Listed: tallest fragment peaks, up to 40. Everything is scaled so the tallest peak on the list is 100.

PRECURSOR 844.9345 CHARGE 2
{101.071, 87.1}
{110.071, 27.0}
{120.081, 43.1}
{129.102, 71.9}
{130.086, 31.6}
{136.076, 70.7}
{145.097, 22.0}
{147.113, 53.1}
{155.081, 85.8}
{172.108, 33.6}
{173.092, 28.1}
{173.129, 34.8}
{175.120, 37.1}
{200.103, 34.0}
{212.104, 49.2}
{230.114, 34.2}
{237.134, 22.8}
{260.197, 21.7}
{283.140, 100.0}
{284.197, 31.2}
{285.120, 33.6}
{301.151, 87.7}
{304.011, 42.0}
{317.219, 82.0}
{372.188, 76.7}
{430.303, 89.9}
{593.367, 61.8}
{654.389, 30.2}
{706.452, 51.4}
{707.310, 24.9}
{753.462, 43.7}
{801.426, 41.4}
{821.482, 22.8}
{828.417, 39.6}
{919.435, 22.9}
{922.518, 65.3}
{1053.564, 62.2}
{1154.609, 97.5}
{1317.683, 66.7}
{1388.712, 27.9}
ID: ATQAYTMTDLYLGLK
Match confidence: secure, 99%
Chemical formula: C76H121N17O24S
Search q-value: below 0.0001
Order not fixed by the main ion series: A1-T2
Peak identities: 101.071 (imm(Q)) | 129.102 (y1-H2O) | 130.086 (y1-NH3) | 136.076 (imm(Y)) | 145.097 (a2) | 147.113 (y1) | 155.081 (b2-H2O) | 172.108 (QA-CO internal) | 173.092 (b2) | 200.103 (QA internal) | 212.104 (TQ-H2O internal) | 230.114 (TQ internal) | 260.197 (y2) | 283.140 (b3-H2O) | 284.197 (LGL internal) | 301.151 (b3) | 317.219 (y3) | 372.188 (b4) | 430.303 (y4) | 593.367 (y5) | 706.452 (y6) | 821.482 (y7) | 922.518 (y8) | 1053.564 (y9) | 1154.609 (y10) | 1317.683 (y11) | 1388.712 (y12)

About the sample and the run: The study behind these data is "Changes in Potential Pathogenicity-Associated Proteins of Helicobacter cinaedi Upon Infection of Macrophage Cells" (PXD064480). The sample originates from Helicobacter cinaedi CCUG 18818 = ATCC BAA-847. Protein cleavage by trypsin. Note that the instrument was Q Exactive HF.